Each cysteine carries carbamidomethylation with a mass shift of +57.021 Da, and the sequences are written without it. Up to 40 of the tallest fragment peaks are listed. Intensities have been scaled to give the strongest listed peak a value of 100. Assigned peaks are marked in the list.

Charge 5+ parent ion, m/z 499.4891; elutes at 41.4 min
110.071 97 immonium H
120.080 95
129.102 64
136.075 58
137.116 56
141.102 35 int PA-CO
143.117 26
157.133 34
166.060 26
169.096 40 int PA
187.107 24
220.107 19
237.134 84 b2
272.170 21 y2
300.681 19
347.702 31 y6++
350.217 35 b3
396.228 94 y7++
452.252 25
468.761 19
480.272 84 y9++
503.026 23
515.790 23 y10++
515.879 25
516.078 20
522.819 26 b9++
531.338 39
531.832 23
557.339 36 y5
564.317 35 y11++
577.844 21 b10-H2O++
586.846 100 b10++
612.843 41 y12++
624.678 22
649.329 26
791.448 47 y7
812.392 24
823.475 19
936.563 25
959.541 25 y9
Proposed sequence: VHIILRPNTQPPPAPAPHATLPR (prob. 99%)
Formula: C114H185N35O28
Calculated monoisotopic mass: 2492.4128 Da
Mass error: -1.5 ppm
Share of listed intensity explained: 55%
Bond coverage: 12 of 22
Species: Homo sapiens

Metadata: organism=Homo sapiens. Experimental condition: material: cell lysate; method: SILAC, Q Exactive; silac pair: MCF-10A vs MCF-7. Frag. method: HCD.